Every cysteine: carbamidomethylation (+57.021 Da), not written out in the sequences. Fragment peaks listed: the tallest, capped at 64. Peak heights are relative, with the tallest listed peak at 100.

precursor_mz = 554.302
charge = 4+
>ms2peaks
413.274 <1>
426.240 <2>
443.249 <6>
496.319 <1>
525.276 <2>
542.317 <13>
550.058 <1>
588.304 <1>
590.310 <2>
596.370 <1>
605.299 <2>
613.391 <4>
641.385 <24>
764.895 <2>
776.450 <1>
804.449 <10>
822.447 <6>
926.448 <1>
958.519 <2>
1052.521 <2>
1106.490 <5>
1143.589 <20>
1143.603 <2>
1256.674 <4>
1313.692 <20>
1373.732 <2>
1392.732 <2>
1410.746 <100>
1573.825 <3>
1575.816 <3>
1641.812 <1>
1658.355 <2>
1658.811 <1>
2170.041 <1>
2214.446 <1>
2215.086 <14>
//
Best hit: VEK(hib)VVYPGLPSHPQHELAK (tentative)
Neutral mass: 2213.179 Da
Ions assigned:
- 822.447: y7
- 1143.589: y10
- 1256.674: y11
- 1313.692: y12
- 1410.746: y13
- 1573.825: y14
- 525.276: y14(3+)
- 443.249: b3
- 542.317: b4
- 641.385: b5
- 804.449: b6
- 958.519: b8
- 613.391: a5
- 776.450: a6
- 413.274: internal-K(hib)VV
- 605.299: internal-PQHEL

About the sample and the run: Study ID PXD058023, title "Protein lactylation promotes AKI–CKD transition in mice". The sample comes from Mus musculus. Recorded for this sample: material: kidney. Peptides were generated by digestion with trypsin. Spectrometer: timsTOF Pro. These are deconvoluted peaks, so an ion of higher charge, the precursor included, can appear at its 1+ m/z.